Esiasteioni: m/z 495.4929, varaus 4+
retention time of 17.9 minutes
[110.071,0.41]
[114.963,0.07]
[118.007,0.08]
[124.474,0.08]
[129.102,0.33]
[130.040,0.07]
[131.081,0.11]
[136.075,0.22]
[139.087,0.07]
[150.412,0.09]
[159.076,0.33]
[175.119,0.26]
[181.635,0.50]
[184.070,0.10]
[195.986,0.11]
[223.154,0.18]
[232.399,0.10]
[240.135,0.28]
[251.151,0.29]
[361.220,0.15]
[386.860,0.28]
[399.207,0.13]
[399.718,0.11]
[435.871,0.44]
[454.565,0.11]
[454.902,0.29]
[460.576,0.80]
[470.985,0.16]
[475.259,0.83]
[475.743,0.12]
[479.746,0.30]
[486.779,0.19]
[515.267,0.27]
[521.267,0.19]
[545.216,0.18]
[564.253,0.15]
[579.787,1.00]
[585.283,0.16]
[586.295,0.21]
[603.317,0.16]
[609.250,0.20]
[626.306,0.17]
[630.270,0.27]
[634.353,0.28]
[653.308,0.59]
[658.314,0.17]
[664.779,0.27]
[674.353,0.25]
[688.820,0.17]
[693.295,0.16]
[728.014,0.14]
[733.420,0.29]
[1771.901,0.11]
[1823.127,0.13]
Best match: HLTSRHPEAEM(+15.99)AQNSVR [near certain, 99%]
Modified residues: oxidation on M11
Error: -0.7 ppm
Explained intensity: 44%
From protein: Junction plakoglobin (Jup, Q02257)
Residues: 461-477
Peak identities: H immonium = 110.071 | y1 = 175.119 | a2 = 223.154 | b2 = 251.151 | y3 = 361.220 | b10+++ = 386.860 | b11+++ = 435.871 | y4 = 475.259 | b8++ = 479.746 | b9++ = 515.267 | b10++ = 579.787 | y5-NH3 = 586.295 | y5 = 603.317 | b11++ = 653.308 | y6 = 674.353 | b12++ = 688.820

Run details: Derived from Mus musculus. Digested with trypsin. Run on Orbitrap Eclipse, fragmented with HCD.